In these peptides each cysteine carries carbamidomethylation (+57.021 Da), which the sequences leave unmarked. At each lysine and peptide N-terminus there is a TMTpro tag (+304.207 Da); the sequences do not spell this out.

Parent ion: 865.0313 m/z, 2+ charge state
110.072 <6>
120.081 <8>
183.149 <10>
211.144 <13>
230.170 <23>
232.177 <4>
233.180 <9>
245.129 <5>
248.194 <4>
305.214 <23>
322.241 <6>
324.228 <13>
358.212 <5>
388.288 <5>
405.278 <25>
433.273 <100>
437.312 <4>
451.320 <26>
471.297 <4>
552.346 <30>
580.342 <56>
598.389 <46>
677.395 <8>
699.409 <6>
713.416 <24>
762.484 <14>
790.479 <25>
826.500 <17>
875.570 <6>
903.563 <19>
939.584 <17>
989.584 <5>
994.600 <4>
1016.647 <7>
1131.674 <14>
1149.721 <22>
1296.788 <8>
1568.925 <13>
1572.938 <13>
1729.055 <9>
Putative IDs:
1. QFPILLDFK, very strong, 99%
Modifications: only the fixed ones
Theoretical neutral mass: 1728.0471 Da
Mass error: +0.5 ppm
Explained intensity: 86%
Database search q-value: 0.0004
Source protein: Heparin cofactor 2 (SERPIND1, P05546)
Protein positions: 229-237
Protein's organism: Homo sapiens
Residues whose order the peaks leave open: none
Ions assigned:
110.072 <6> unassigned
120.081 <8> immonium F
183.149 <10> int. PI-CO
211.144 <13> int. PI
230.170 <23> unassigned
232.177 <4> unassigned
233.180 <9> unassigned
245.129 <5> int. FP
248.194 <4> unassigned
305.214 <23> whole tag
322.241 <6> unassigned
324.228 <13> int. PIL
358.212 <5> int. FPI
388.288 <5> unassigned
405.278 <25> a1
433.273 <100> b1
437.312 <4> int. PILL
451.320 <26> y1
471.297 <4> int. FPIL
552.346 <30> a2
580.342 <56> b2
598.389 <46> y2
677.395 <8> b3
699.409 <6> int. PILLDF
713.416 <24> y3
762.484 <14> a4
790.479 <25> b4
826.500 <17> y4
875.570 <6> a5
903.563 <19> b5
939.584 <17> y5
989.584 <5> unassigned
994.600 <4> unassigned
1016.647 <7> b6
1131.674 <14> b7
1149.721 <22> y7
1296.788 <8> y8
1568.925 <13> unassigned
1572.938 <13> unassigned
1729.055 <9> precursor

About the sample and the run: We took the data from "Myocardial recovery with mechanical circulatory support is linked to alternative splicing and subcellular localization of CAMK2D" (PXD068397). The sample analysed here came from Homo sapiens. Enzyme: trypsin. For these measurements the instrument was Q Exactive HF-X. Fragment m/z values are singly charged equivalents where a charge could be assigned, and as recorded otherwise.